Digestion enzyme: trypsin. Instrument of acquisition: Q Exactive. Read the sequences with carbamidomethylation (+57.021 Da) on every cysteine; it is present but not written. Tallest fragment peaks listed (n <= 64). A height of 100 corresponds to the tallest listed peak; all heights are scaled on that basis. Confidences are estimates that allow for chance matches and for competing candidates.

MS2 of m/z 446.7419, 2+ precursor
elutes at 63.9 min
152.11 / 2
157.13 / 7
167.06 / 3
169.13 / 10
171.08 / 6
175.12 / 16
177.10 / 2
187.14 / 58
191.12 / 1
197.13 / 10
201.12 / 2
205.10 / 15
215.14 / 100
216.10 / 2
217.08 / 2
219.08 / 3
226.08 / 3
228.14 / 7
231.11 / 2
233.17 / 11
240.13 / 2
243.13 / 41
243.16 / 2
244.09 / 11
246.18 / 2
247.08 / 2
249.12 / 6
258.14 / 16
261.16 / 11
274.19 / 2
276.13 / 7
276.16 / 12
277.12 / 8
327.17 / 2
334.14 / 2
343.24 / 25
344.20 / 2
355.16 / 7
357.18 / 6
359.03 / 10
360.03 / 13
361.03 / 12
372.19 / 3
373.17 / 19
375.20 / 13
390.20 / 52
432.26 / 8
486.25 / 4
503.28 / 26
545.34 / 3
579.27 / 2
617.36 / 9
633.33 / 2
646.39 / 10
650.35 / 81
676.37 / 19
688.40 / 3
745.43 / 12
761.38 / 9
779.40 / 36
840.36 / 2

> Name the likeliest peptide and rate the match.
1. LEFLNEK: 0.99

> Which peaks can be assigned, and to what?
- 215.14: a2
- 216.10: internal-NE-28
- 226.08: internal-NE-18
- 228.14: internal-LN
- 233.17: internal-FL-28
- 243.13: b2
- 244.09: internal-NE
- 249.12: internal-EF-28
- 258.14: y2-18
- 261.16: internal-FL
- 276.16: y2
- 277.12: internal-EF
- 357.18: internal-LNE
- 372.19: b3-18
- 373.17: y3-17
- 375.20: internal-FLN
- 390.20: b3
- 486.25: y4-17
- 503.28: b4
- 633.33: y5-17
- 650.35: y5
- 761.38: y6-18
- 779.40: y6